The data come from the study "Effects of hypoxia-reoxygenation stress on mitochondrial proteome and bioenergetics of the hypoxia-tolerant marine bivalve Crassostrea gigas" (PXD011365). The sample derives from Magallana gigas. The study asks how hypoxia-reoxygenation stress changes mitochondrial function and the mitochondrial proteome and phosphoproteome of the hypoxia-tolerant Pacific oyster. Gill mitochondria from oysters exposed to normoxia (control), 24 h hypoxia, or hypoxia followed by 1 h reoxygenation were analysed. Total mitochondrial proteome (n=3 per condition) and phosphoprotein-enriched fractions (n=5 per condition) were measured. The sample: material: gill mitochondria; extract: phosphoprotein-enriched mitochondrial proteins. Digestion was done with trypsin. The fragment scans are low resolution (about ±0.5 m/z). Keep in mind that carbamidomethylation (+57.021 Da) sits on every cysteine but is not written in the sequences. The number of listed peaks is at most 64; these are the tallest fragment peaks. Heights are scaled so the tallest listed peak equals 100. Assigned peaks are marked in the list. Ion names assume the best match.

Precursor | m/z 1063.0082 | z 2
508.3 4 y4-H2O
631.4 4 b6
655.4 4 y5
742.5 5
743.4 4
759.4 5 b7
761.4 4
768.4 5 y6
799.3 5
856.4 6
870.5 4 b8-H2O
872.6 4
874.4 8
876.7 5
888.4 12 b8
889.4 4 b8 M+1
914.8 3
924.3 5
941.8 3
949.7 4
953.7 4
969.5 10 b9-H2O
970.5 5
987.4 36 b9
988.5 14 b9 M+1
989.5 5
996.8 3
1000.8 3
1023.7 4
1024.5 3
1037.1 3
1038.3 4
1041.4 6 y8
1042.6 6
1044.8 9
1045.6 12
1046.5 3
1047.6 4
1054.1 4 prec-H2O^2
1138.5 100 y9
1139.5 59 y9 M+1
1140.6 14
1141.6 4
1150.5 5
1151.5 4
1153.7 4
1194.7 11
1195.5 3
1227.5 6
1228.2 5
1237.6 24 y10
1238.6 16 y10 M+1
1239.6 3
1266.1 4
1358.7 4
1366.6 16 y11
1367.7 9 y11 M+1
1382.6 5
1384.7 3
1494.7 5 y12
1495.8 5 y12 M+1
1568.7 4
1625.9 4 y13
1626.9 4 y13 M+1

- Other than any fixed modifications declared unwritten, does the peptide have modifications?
  No, nothing to report.

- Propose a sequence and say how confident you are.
  ILSDAMQEVPSWLEEYSK
Confidence in the match: 99%